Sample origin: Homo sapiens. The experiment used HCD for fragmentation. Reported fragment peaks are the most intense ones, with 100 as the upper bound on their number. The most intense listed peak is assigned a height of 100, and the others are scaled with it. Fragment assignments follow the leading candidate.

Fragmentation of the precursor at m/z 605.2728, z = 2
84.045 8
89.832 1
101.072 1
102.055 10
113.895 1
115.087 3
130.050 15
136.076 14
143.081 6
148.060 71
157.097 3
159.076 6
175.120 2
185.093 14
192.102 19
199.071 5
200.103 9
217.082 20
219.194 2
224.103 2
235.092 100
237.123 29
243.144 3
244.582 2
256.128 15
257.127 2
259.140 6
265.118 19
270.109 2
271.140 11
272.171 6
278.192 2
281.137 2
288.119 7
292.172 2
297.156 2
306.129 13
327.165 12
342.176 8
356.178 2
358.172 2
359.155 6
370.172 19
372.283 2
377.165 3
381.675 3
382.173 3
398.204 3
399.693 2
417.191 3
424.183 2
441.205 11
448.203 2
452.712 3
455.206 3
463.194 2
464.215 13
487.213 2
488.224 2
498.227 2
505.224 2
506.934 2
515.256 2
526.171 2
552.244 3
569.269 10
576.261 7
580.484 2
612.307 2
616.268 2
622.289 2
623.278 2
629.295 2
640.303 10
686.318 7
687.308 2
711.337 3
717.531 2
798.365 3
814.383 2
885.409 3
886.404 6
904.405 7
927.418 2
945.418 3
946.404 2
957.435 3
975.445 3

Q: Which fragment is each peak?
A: y1 (148.060), y2 (235.092), y3 (306.129), y4 (377.165), y5 (448.203), y6 (505.224), y7 (576.261), y11 (945.418), b2 (265.118), b10 (904.405), b11 (975.445), y1-H2O (130.050), y2-H2O (217.082), y3-H2O (288.119), y4-H2O (359.155), y6-H2O (487.213), y11-H2O (927.418), b6-H2O (616.268), b7-H2O (687.308), b10-H2O (886.404), b11-H2O (957.435), a2 (237.123), int(AA-CO) (115.087), int(AA) (143.081), int(PS-CO) (157.097), int(AS) (159.076), int(PS) (185.093), int(QA) (200.103), int(AGAA) (271.140), int(PSGQ) (370.172), int(PSGQA) (441.205), int(PSGQAG) (498.227), imm(E-H2O) (84.045), imm(Q) (101.072), imm(E) (102.055), imm(Y) (136.076)

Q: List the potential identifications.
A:
1. YTPSGQAGAAASE	0.99

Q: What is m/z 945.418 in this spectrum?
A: For m/z 945.418, the assignment is y11: the last 11 residues (PSGQAGAAASE), charge 1+.

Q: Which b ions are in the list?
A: b2, b10 and b11.